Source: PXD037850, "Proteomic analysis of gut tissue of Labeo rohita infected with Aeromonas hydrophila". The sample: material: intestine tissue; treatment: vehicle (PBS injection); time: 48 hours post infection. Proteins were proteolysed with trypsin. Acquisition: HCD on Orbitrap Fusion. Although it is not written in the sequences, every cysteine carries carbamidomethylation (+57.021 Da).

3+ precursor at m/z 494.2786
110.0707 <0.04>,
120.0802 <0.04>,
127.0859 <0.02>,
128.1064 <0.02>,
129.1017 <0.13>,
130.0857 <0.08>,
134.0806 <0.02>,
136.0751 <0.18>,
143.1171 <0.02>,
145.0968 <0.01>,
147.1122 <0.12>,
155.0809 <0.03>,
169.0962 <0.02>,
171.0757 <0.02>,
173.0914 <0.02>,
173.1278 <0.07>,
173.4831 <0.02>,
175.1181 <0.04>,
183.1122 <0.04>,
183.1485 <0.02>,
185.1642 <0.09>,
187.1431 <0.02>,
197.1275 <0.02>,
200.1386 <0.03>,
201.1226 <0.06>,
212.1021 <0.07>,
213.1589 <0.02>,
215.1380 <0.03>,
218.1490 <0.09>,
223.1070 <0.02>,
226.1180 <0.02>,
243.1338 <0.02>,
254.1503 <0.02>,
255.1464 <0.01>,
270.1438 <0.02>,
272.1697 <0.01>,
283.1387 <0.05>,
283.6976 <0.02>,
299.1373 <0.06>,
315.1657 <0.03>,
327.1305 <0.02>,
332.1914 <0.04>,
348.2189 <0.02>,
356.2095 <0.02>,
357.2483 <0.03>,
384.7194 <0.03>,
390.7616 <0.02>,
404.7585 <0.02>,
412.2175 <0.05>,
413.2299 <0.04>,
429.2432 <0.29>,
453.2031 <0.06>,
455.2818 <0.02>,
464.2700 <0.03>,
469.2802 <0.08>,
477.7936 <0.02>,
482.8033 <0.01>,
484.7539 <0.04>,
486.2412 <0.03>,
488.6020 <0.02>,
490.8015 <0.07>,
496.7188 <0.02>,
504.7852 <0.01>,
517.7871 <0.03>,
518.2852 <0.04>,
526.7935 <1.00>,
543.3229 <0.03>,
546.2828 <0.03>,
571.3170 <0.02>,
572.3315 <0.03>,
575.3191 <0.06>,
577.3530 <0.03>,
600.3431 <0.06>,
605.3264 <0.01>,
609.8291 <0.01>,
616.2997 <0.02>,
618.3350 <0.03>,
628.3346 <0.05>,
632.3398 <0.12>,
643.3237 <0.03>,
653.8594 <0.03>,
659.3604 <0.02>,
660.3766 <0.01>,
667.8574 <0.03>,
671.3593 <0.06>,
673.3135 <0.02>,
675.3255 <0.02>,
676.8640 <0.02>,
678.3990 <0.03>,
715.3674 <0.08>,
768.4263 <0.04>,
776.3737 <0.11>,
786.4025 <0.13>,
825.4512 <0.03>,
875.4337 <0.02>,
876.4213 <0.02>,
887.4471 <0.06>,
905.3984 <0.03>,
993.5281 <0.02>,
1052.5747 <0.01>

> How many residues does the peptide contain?
Peptide length = 13 residues.

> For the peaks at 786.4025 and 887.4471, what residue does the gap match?
Taking the difference yields 101.0446, in agreement with threonine (T), residue mass 101.0477.

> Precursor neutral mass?
Applying (m/z − 1.00728) × 3 yields 1479.814 Da.

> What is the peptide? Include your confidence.
RRPAITLEDPNAK 0.99

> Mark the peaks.
129.1017 (y1-H2O), 130.0857 (y1-NH3), 147.1122 (y1), 169.0962 (internal-PA), 187.1431 (internal-IT-CO), 197.1275 (internal-IT-H2O), 200.1386 (y2-H2O), 201.1226 (y2-NH3), 212.1021 (internal-PN), 215.1380 (internal-IT), 218.1490 (y2), 243.1338 (internal-LE), 283.1387 (internal-PNA), 315.1657 (y3-NH3), 327.1305 (internal-DPN), 332.1914 (y3), 348.2189 (b6 2+), 404.7585 (b7 2+), 412.2175 (y4-NH3), 429.2432 (y4), 464.2700 (b4-NH3), 469.2802 (b8 2+), 488.6020 (p-NH3 3+), 517.7871 (b9-H2O 2+), 518.2852 (b9-NH3 2+), 526.7935 (b9 2+), 575.3191 (b10 2+), 577.3530 (b5-NH3), 632.3398 (b11 2+), 653.8594 (y12-H2O 2+), 667.8574 (b12 2+), 673.3135 (y6), 678.3990 (b6-NH3), 786.4025 (y7), 887.4471 (y8), 1052.5747 (b9)

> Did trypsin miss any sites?
Total missed: 1 (after R1).

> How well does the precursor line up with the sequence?
Referenced to the computed m/z of 494.2792, the error is -1.2 ppm.